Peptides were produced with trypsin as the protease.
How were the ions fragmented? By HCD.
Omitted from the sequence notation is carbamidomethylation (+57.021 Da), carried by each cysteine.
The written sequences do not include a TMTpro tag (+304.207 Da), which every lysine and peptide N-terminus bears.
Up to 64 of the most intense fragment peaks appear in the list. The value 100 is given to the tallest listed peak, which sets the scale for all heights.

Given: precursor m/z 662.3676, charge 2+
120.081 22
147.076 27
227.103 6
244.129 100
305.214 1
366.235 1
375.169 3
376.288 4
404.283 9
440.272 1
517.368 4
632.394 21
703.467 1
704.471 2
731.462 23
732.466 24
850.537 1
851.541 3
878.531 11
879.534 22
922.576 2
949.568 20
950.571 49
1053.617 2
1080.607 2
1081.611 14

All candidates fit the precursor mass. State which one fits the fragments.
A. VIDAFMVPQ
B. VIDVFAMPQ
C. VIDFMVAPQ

Answer B: VIDVFAMPQ.

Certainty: confident
Ion assignments: {"y1 +Q": 147.076, "y2 +P": 244.129, "y3 +M": 375.169, "b1 +V": 404.283, "b2 +I": 517.368, "b3 +D": 632.394, "b4 +V": 731.462, "b5 +F": 878.531, "b6 +A": 949.568, "b7 +M": 1080.607, "y2-NH3": 227.103, "a1": 376.288, "a4": 703.467, "a5": 850.537, "Imm-F": 120.081, "tag ion": 305.214}